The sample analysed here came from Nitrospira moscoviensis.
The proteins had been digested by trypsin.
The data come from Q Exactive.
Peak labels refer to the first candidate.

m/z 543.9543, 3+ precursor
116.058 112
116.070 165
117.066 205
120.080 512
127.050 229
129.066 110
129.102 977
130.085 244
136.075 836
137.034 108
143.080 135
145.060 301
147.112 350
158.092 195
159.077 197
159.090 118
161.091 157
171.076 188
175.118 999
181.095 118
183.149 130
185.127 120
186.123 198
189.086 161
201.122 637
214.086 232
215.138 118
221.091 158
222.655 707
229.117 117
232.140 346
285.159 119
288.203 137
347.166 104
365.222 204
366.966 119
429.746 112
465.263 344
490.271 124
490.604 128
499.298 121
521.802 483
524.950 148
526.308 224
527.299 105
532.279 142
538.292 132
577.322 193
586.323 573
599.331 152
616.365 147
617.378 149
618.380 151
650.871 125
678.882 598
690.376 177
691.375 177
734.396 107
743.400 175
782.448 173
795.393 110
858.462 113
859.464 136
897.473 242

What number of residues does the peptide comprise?
The peptide is 15 residues long.

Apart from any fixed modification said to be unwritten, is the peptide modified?
Nope.

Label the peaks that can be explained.
- y1 +R, 175.118
- y3++ +LR, 222.655
- y6++ +IGD, 365.222
- y7++ +E, 429.746
- y8++ +A, 465.263
- y9++ +L, 521.802
- y10++ +E, 586.323
- y12++ +GK, 678.882
- y13++ +E, 743.400
- y14+++ +S, 524.950
- b2 +GS, 145.060
- y1-NH3, 158.092
- y5-NH3, 599.331
- y10-H2O++, 577.322
- y13-H2O++, 734.396
- b2-H2O, 127.050
- a2, 117.066

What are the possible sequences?
GSEGKELAEIGDLRR
Conf.: firm
Alternatives: n/a